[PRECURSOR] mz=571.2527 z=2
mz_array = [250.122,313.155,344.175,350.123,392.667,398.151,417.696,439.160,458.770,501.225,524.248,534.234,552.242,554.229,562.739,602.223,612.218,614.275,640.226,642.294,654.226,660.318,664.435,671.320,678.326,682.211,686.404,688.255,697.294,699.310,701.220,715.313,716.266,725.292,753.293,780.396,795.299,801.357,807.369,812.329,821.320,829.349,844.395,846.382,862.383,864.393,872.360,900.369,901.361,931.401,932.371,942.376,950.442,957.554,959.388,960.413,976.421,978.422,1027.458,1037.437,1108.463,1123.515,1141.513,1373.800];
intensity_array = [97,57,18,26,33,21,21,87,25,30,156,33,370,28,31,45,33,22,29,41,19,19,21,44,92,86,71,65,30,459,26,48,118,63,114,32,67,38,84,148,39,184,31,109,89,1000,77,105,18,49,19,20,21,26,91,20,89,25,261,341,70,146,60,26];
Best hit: NYGEDHLFF
Match probability: 99%
Modifications: none | Chemical formula: C54H68N12O16 | Calculated mass: 1140.4876 Da | Precursor mass error: +2.8 ppm | Cleavages seen: 7 of 8 | Precursor neutral mass: 1140.491 Da
Peak labels:
313.155 y2 +FF
678.326 y5 +DHL
807.369 y6 +E
864.393 y7 +G
1027.458 y8 +Y
716.266 b6
829.349 b7 +L
976.421 b8 +F
660.318 y5-H2O
846.382 y7-H2O
350.123 b6-NH3++
812.329 b7-NH3
959.388 b8-NH3
250.122 a2
801.357 a7
562.739 precursor-NH3++
439.160 int GEDH

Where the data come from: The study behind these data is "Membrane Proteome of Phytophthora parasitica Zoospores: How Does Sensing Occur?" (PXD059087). Source species: Phytophthora nicotianae. The study asks which membrane proteins of Phytophthora parasitica zoospores could mediate environmental sensing, and whether they are polarized between flagella and cell body. Flagella and cell bodies were separated by vortexing, enriched for membrane proteins, gel-fractionated into bands and analysed by label-free LC-MS/MS in four biological replicates per fraction. The sample: material: zoospore flagella membrane fraction; time: zoospore stage; medium: V8 liquid medium, then 2% water agar for 7 days, zoospores released in water; extract: membrane-enriched (Mem-PER), SDS-PAGE gel band in-gel tryptic digest. Proteins were digested with trypsin. The data come from timsTOF Pro.